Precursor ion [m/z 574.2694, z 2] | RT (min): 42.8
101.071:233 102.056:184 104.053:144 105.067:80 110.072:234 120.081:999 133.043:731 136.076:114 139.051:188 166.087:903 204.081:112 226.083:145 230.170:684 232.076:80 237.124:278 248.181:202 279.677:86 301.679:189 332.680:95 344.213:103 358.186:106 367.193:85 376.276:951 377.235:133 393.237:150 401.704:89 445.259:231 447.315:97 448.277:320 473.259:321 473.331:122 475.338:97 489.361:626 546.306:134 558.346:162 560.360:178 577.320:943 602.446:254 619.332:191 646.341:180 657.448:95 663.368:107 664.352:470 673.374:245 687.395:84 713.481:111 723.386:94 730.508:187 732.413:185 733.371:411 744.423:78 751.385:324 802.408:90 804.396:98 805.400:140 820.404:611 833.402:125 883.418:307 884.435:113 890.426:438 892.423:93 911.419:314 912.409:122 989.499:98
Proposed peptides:
* [TMT6plex]-FAESSC[Carbamidomethyl]AF (very high)
Mods: a TMT 6/10/11-plex tag on the N-terminus and carbamidomethylation on C6
Calculated mass: 1146.5219 Da
Precursor mass error: +2.1 ppm
Matched intensity: 44%
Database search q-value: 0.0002
Source protein: Somatotropin (Gh1, P01244)
Location: 209-216
Measured neutral mass: 1146.524 Da
Stretches of unproven order: F1-A2
What each peak is: 120.081 (Imm-F), 577.320 (b3), 166.087 (y1), 133.043 (Imm-C(cam)), 230.170 (tag ion), 664.352 (b4), 733.371 (b5-H2O), 751.385 (b5), 448.277 (b2), 911.419 (b6), 883.418 (a6), 237.124 (y2), 102.056 (Imm-E), 646.341 (b4-H2O), 723.386 (a5)
Apparently also in the isolation window: [TMT6plex]-NTLDC[Carbamidomethyl]GVQILK[TMT6plex] (3+, m/z 573.67): 376.276 (y1), 445.259 (b2), 489.361 (y2), 558.346 (b3), 602.446 (y3), 673.374 (b4), 730.508 (y4), 833.402 (b5), 890.426 (b6), 989.499 (b7)

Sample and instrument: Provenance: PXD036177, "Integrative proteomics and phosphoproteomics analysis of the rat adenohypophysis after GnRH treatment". The analysed material came from Rattus norvegicus. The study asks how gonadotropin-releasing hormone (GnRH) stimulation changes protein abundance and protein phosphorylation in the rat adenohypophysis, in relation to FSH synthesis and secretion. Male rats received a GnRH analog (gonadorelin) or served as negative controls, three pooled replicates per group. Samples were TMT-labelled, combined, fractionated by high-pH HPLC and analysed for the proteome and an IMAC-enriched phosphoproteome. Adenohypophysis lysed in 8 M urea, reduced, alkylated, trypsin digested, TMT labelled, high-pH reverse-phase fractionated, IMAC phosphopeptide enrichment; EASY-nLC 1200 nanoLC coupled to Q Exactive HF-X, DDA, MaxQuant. Sample conditions: material: adenohypophysis; multiplexed conditions: negative control and GnRH (gonadorelin) treated. The proteins had been digested by trypsin. MS/MS fragmentation: HCD.